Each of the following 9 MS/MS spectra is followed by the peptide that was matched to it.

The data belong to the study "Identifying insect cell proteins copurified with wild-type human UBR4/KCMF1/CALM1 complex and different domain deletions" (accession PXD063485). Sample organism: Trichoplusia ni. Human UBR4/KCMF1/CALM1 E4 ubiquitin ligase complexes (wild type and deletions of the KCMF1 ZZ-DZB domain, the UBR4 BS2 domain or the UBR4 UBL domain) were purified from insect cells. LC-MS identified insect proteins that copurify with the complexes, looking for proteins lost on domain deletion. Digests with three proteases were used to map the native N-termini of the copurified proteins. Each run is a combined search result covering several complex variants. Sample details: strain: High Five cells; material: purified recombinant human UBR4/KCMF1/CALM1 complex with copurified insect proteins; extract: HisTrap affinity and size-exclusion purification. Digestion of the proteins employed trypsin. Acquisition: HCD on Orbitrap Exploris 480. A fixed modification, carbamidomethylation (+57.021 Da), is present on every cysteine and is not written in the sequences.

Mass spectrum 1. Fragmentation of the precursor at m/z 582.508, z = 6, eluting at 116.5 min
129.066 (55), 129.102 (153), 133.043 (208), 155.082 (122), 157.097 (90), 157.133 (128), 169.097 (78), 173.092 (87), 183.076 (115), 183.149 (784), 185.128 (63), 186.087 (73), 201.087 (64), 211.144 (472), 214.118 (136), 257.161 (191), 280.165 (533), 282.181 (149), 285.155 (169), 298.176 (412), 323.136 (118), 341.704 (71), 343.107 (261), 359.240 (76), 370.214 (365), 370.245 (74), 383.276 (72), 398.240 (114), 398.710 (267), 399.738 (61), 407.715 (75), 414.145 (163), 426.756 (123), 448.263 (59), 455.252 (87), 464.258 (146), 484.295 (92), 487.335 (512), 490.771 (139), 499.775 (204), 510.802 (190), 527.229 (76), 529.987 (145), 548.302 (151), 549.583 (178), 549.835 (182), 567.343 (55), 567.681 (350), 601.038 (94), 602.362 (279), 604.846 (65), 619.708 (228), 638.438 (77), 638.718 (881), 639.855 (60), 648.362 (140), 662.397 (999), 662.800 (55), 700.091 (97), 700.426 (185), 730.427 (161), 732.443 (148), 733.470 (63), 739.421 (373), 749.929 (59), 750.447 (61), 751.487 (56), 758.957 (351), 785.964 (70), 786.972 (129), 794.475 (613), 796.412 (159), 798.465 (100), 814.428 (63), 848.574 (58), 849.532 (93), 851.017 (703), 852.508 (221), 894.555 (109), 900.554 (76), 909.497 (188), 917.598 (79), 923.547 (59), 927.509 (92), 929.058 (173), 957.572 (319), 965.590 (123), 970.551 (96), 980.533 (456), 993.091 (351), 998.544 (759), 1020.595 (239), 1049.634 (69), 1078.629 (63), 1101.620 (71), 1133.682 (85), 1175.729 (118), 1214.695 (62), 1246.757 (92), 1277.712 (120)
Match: EACALLRLAPLSPLAGGVLAGARVLPALHDIRAK
Estimated probability: 0.99
Molecular formula: C156H269N47O41S
Monoisotopic mass: 3489.0130 Da
Peak annotations:
487.335  y4
602.362  y5 +D
739.421  y6 +H
370.214  y6++
852.508  y7 +L
426.756  y7++
923.547  y8 +A
1020.595  y9 +P
510.802  y9++
1133.682  y10 +L
567.343  y10++
758.957  y14++
794.475  y15++ +A
529.987  y15+++
851.017  y16++ +L
567.681  y16+++
900.554  y17++ +V
929.058  y18++ +G
619.708  y18+++
957.572  y19++ +G
638.718  y19+++
993.091  y20++ +A
662.397  y20+++
1049.634  y21++ +L
700.091  y21+++
732.443  y22+++ +P
201.087  b2 +EA
814.428  b7
407.715  b7++
927.509  b8 +L
464.258  b8++
998.544  b9 +A
499.775  b9++
548.302  b10++ +P
604.846  b11++ +L
648.362  b12++ +S
129.102  y1-H2O
750.447  y14-NH3++
785.964  y15-NH3++
183.076  b2-H2O
343.107  b3-H2O
414.145  b4-H2O
527.229  b5-H2O
796.412  b7-H2O
398.710  b7-H2O++
909.497  b8-H2O
455.252  b8-H2O++
980.533  b9-H2O
490.771  b9-H2O++
1277.712  b12-H2O
173.092  a2
970.551  a9
129.066  internal-AG
157.097  internal-GV
157.133  internal-AL-CO
169.097  internal-AP
183.149  internal-PL-CO
185.128  internal-AL
186.087  internal-AGG
211.144  internal-PL
214.118  internal-GGV
280.165  internal-PLS-H2O
282.181  internal-LAP
285.155  internal-AGGV
298.176  internal-PLS
383.276  internal-LLR
133.043  imm. C(cam)
700.426  y21+++ iso1

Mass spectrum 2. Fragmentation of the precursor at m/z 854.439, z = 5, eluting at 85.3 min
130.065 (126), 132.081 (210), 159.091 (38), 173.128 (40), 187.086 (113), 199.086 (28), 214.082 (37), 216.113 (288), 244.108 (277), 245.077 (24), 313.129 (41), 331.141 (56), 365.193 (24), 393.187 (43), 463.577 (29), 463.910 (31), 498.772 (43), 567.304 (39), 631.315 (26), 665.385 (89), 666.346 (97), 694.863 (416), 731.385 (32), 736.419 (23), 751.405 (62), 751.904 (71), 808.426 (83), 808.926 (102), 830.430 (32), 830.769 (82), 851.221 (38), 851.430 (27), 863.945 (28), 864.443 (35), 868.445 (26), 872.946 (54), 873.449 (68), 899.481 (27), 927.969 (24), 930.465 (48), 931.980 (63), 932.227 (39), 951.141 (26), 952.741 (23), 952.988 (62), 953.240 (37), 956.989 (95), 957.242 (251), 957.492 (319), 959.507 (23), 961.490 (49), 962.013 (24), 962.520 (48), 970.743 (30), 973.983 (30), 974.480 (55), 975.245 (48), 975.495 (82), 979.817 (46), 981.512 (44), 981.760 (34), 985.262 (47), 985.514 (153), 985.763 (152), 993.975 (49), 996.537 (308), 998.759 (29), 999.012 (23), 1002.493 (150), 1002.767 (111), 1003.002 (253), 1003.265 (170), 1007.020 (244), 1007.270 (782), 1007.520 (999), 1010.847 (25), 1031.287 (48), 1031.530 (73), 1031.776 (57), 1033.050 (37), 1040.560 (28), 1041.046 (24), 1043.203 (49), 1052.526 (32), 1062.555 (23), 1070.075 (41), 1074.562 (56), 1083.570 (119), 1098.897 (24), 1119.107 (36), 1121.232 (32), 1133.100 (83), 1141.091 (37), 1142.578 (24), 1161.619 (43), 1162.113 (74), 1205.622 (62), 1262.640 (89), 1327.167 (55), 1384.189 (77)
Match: GWSITCLRPAPPLRPQSFTVGSDENIGPTHPYAPHQRK
Estimated probability: 0.99
Molecular formula: C190H291N57O54S
Monoisotopic mass: 4267.1498 Da
Peak annotations:
665.385  y5
736.419  y6 +A
899.481  y7 +Y
996.537  y8 +P
498.772  y8++
567.304  y9++ +H
666.346  y11++ +PT
694.863  y12++ +G
463.577  y12+++
751.405  y13++ +I
808.426  y14++ +N
872.946  y15++ +E
930.465  y16++ +D
973.983  y17++ +S
1002.493  y18++ +G
1098.897  y30+++
244.108  b2 +GW
331.141  b3 +S
974.480  b8
1142.578  b10 +PA
959.507  b17++
1033.050  b18++ +F
1083.570  b19++ +T
1133.100  b20++ +V
1161.619  b21++ +G
1262.640  b23++ +SD
1327.167  b24++ +E
1384.189  b25++ +N
979.817  b27+++ +IG
863.945  y15-H2O++
864.443  y15-NH3++
993.975  y18-NH3++
313.129  b3-H2O
1074.562  b19-H2O++
216.113  a2
393.187  internal-GPTH
159.091  imm. W
463.910  y12+++ iso1
751.904  y13++ iso1
808.926  y14++ iso1
873.449  y15++ iso1
1003.002  y18++ iso1
1162.113  b21++ iso1

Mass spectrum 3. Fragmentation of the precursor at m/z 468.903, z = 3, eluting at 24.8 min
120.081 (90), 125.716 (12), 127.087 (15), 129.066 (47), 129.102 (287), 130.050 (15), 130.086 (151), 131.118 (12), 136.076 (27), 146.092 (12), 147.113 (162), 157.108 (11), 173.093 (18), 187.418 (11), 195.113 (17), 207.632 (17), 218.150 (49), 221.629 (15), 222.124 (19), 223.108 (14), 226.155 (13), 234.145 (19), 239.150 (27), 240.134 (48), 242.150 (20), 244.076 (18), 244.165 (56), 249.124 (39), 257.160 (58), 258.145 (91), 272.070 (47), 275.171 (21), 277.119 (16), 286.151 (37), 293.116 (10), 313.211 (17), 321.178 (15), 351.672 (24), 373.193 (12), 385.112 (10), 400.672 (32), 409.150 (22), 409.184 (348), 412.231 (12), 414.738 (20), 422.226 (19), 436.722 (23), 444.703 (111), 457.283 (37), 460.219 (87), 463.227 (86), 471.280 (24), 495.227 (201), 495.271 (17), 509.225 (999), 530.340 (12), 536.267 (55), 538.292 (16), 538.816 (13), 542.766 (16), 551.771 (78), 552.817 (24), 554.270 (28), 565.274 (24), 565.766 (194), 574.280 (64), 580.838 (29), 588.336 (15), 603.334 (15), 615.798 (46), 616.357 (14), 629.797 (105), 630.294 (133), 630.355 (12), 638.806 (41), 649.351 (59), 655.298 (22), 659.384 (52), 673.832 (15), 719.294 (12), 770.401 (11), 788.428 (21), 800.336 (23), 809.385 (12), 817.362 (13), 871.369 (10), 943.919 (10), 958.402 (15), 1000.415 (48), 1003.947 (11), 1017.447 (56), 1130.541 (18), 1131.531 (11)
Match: RREEMDAEIQK
Estimated probability: 0.99
Molecular formula: C56H97N19O21S
Monoisotopic mass: 1403.6827 Da
Peak annotations:
147.113  y1 +K
275.171  y2 +Q
588.336  y5 +AEI
313.211  b2 +RR
157.108  b2++
221.629  b3++ +E
286.151  b4++ +E
351.672  b5++ +M
817.362  b6 +D
409.184  b6++
444.703  b7++ +A
1017.447  b8 +E
509.225  b8++
565.766  b9++ +I
629.797  b10++ +Q
129.102  y1-H2O
130.086  y1-NH3
257.160  y2-H2O
258.145  y2-NH3
615.798  y10-H2O++
554.270  b4-NH3
800.336  b6-NH3
400.672  b6-NH3++
871.369  b7-NH3
1000.415  b8-NH3
463.227  precursor-NH3+++
242.150  internal-IQ
630.294  b10++ iso1

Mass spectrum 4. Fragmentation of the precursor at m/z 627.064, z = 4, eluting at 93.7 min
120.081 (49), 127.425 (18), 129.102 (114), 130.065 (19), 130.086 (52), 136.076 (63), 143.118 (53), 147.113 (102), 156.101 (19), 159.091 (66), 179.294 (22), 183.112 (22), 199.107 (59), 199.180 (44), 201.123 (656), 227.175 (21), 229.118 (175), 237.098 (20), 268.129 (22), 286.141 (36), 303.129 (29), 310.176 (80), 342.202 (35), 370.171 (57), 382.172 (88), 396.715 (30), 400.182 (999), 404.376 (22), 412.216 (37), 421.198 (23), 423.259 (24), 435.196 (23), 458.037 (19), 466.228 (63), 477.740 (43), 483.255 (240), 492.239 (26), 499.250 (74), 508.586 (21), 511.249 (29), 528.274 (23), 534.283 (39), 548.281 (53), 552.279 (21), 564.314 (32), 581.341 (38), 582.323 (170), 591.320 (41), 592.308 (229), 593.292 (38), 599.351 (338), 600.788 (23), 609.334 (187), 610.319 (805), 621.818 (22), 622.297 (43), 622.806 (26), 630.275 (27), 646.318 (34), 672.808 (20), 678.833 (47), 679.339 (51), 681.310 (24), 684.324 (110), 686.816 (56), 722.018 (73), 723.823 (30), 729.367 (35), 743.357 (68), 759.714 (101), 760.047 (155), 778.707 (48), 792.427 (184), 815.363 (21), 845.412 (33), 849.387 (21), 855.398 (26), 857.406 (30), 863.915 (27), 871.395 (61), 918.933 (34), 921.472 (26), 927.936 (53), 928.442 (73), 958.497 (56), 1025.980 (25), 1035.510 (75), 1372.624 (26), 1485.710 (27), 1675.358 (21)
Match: DLLLMVRNACHFNEPGSQIYK
Estimated probability: 0.90
Molecular formula: C110H173N31O32S2
Monoisotopic mass: 2504.2304 Da
Peak annotations:
147.113  y1 +K
310.176  y2 +Y
423.259  y3 +I
792.427  y7
396.715  y7++
921.472  y8 +E
1035.510  y9 +N
1025.980  y17++
684.324  y17+++
722.018  y18+++ +L
759.714  y19+++ +L
229.118  b2 +DL
342.202  b3 +L
857.406  b14++
129.102  y1-H2O
130.086  y1-NH3
201.123  a2
622.806  precursor-NH3++++
370.171  internal-PGSQ
483.255  internal-PGSQI
646.318  internal-PGSQIY
120.081  imm. F
136.076  imm. Y
760.047  y19+++ iso1

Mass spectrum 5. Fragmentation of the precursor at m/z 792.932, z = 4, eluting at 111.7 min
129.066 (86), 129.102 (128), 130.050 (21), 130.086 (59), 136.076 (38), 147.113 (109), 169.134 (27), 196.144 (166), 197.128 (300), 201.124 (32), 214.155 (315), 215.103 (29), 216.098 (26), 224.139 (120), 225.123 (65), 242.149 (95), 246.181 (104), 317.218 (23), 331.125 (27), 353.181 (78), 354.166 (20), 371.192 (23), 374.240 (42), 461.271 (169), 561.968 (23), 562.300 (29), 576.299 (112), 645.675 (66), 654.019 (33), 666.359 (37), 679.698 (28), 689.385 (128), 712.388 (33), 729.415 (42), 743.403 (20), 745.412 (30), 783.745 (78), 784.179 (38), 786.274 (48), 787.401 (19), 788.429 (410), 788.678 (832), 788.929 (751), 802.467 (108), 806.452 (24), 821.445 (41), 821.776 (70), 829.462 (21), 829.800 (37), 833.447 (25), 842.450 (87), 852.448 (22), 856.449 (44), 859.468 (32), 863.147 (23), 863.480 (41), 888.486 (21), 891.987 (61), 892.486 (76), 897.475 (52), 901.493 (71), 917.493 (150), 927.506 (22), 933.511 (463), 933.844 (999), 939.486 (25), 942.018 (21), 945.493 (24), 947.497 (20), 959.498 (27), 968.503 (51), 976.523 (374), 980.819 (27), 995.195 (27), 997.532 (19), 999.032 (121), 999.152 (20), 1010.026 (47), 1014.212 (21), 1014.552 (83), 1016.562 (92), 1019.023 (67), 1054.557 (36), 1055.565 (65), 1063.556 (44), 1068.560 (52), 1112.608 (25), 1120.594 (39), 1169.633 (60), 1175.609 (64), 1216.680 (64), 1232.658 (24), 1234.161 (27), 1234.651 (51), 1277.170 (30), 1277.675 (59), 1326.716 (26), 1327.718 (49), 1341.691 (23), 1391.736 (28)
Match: QIEPNTAFLRAARAGQLDTVVDLLDSGAVK
Estimated probability: 0.99
Molecular formula: C138H230N40O45
Monoisotopic mass: 3167.6939 Da
Peak annotations:
147.113  y1 +K
246.181  y2 +V
317.218  y3 +A
374.240  y4 +G
461.271  y5 +S
576.299  y6 +D
689.385  y7 +L
802.467  y8 +L
917.493  y9 +D
1016.562  y10 +V
1216.680  y12 +TV
666.359  y13++ +D
829.462  y24+++
863.147  y25+++ +T
933.511  y27+++ +PN
976.523  y28+++ +E
1014.212  y29+++ +I
242.149  b2 +QI
371.192  b3 +E
129.102  y1-H2O
130.086  y1-NH3
842.450  y17-NH3++
224.139  b2-H2O
225.123  b2-NH3
353.181  b3-H2O
354.166  b3-NH3
968.503  b18-NH3++
1019.023  b19-NH3++
1068.560  b20-NH3++
1175.609  b22-NH3++
214.155  a2
788.429  precursor-H2O++++
788.678  precursor-NH3++++
129.066  internal-AG
201.124  internal-TV
215.103  internal-VD
216.098  internal-NT
331.125  internal-DSGA
788.929  precursor-NH3++++ iso1
829.800  y24+++ iso1
863.480  y25+++ iso1
933.844  y27+++ iso1

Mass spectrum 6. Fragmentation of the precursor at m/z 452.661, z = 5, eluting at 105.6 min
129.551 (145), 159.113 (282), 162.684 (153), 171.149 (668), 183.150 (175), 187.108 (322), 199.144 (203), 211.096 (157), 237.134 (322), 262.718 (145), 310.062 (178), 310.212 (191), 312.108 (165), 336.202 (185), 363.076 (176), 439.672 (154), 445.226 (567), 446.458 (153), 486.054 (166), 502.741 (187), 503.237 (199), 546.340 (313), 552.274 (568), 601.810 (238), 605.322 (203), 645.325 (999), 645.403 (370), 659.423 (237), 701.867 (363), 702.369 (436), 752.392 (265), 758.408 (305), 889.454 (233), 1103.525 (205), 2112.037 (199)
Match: VVVHPLVLLSVVDHFNRMGK
Estimated probability: 0.99
Molecular formula: C104H171N29O25S
Monoisotopic mass: 2258.2722 Da
Peak annotations:
605.322  y5
752.392  y6 +F
889.454  y7 +H
445.226  y7++
502.741  y8++ +D
552.274  y9++ +V
601.810  y10++ +V
645.325  y11++ +S
701.867  y12++ +L
758.408  y13++ +L
199.144  b2 +VV
645.403  b6
187.108  y2-NH3
171.149  a2
237.134  internal-VH
310.212  internal-PLV
336.202  internal-VVH
702.369  y12++ iso1

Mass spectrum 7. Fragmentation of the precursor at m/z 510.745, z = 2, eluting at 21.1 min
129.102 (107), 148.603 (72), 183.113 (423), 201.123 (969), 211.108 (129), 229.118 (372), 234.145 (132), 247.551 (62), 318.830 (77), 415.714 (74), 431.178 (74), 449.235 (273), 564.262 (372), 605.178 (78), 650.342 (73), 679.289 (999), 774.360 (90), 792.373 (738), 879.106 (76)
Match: EVLDDSQSK
Estimated probability: 0.99
Molecular formula: C41H69N11O19
Monoisotopic mass: 1019.4771 Da
Peak annotations:
234.145  y2 +SK
449.235  y4 +SQ
564.262  y5 +D
679.289  y6 +D
792.373  y7 +L
229.118  b2 +EV
129.102  y1-H2O
774.360  y7-H2O
211.108  b2-H2O
201.123  a2
431.178  internal-LDDS

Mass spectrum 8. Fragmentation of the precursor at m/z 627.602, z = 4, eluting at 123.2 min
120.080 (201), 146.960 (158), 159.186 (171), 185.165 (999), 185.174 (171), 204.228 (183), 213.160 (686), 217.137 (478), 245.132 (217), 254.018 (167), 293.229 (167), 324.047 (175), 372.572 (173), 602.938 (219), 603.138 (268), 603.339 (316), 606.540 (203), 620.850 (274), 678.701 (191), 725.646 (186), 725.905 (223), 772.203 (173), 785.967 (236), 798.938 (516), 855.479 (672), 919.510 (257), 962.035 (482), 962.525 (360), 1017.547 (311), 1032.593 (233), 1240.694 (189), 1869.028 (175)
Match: VIMLQNVINELHAIGNFRNIAK
Estimated probability: 0.90
Molecular formula: C112H187N33O30S
Monoisotopic mass: 2506.3842 Da
Peak annotations:
919.510  y8
1032.593  y9 +I
1240.694  y11 +HA
620.850  y11++
798.938  y14++ +NEL
855.479  y15++ +I
962.035  y17++ +NV
213.160  b2 +VI
1017.547  y18-NH3++
185.165  a2
217.137  internal-IM-CO
245.132  internal-IM
120.080  imm. F

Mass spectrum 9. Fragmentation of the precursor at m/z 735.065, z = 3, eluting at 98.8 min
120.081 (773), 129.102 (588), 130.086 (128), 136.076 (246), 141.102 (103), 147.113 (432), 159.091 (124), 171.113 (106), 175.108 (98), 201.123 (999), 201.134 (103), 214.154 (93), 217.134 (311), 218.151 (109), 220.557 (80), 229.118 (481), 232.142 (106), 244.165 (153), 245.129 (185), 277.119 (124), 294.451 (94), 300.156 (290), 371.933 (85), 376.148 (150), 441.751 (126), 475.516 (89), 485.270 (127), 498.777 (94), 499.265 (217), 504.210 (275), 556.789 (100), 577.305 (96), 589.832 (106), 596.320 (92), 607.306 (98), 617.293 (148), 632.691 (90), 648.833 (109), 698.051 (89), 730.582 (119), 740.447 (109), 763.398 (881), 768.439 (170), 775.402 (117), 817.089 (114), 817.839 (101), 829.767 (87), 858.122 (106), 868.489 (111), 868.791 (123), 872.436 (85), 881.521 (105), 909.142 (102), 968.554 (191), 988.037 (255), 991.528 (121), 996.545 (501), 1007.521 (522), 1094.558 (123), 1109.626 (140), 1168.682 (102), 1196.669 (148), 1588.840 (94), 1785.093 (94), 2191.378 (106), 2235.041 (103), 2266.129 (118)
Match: DIAIARVEQISPFPYDQIK
Estimated probability: 0.90
Molecular formula: C101H159N25O30
Monoisotopic mass: 2202.1685 Da
Peak annotations:
147.113  y1 +K
763.398  y6
1007.521  y8 +PF
1094.558  y9 +S
988.037  y17++
229.118  b2 +DI
300.156  b3 +A
868.489  b8
996.545  b9 +Q
498.777  b9++
1109.626  b10 +I
1196.669  b11 +S
129.102  y1-H2O
130.086  y1-NH3
485.270  y4-H2O
589.832  b11-H2O++
201.123  a2
968.554  a9
217.134  internal-PF-CO
245.129  internal-PF
376.148  internal-PYD
504.210  internal-PYDQ
617.293  internal-PYDQI
120.081  imm. F
136.076  imm. Y